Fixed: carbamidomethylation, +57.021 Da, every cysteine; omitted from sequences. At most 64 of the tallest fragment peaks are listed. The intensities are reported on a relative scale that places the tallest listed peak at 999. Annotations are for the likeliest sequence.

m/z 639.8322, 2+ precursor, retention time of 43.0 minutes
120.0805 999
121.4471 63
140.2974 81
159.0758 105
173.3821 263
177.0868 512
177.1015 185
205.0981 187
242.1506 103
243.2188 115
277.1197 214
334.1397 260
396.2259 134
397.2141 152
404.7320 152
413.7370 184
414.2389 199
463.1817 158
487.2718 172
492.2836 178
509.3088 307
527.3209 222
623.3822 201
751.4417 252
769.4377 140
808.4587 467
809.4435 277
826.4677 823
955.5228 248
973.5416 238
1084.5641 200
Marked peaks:
120.08 → immonium F
159.08 → y2-H2O
177.09 → y2
177.10 → internal GF-CO
205.10 → internal GF
242.15 → b2
277.12 → internal FE
334.14 → internal EGF
396.23 → b4-H2O
397.21 → b4-NH3
414.24 → b4
463.18 → internal EGFE
509.31 → b5-H2O
527.32 → b5
623.38 → b6-NH3
751.44 → b7-H2O
769.44 → b7
808.46 → b8-H2O
809.44 → b8-NH3
826.47 → b8
955.52 → b9-H2O
973.54 → b9
1084.56 → b10-H2O
Peptide matches:
1. QIATILEGFEAS	confident
PTMs: none; Molecular formula: C57H91N13O20; Calculated mass: 1277.6503 Da; Precursor mass error: -0.4 ppm; Protein: (S)-3-amino-2-methylpropionate transaminase (davT1, A0A0D8FYL7); Residues: 402-413; Taxon: Ferrimicrobium acidiphilum; Cleavage: one end was not made by the enzyme; Residues whose order the peaks leave open: Q1-I2, A3-T4, L6-E7, A11-S12

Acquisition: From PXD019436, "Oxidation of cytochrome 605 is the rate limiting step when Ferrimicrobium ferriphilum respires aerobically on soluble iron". Species sampled: Ferrimicrobium acidiphilum DSM 19497. Cleaved with trypsin. MS2 spectra: HCD, acquired on Orbitrap Fusion.